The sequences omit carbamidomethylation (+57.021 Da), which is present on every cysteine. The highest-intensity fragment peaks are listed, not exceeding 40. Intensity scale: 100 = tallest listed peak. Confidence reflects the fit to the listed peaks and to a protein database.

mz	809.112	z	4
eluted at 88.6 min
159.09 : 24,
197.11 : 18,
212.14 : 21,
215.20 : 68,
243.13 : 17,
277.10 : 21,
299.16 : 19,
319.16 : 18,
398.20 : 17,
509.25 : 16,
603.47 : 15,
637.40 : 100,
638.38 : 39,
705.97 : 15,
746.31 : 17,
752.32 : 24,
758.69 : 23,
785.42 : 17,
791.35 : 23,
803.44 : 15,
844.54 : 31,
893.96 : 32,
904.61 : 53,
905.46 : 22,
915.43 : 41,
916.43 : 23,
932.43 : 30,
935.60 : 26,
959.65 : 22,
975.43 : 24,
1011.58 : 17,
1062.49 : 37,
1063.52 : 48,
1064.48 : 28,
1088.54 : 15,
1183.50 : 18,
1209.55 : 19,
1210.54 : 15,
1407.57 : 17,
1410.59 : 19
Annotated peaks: y5 (637.40), y5^2+ (319.16), y6 +D (752.32), y7 +Y (915.43), y8 +F (1062.49), y11 +SNF (1410.59), y11^2+ (705.97), y14^2+ +PNW (904.61), y14^3+ (603.47), b2 +EL (243.13), b6 (803.44), b6-H2O (785.42), b7-H2O (932.43), b8-H2O (1063.52), b11-H2O (1407.57), a2 (215.20), y9 or b9 (1209.55), immonium W (159.09), y5 iso1 (638.38), y7 iso1 (916.43), b8-H2O iso1 (1064.48)
Match: ELFEFHFMQTDPNWSNFFYDPQQHK selected as M+1 - 80%; alternatively ELFEFHFMQ[+0.9840]TDPNWSNFFYDPQQHK - 5%
From protein: Atypical kinase COQ8A, mitochondrial (COQ8A, Q8NI60); Precursor neutral mass: 3232.419 Da (M+1 peak)

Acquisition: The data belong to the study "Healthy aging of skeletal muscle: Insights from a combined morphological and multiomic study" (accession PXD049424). The sample originates from Homo sapiens. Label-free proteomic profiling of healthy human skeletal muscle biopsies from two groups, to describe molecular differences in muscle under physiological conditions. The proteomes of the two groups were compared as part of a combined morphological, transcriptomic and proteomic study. The proteins were cleaved with trypsin. Fragment spectra were generated by HCD and measured on Orbitrap Fusion Lumos. Low-resolution MS/MS; allow 0.5 m/z on fragment masses.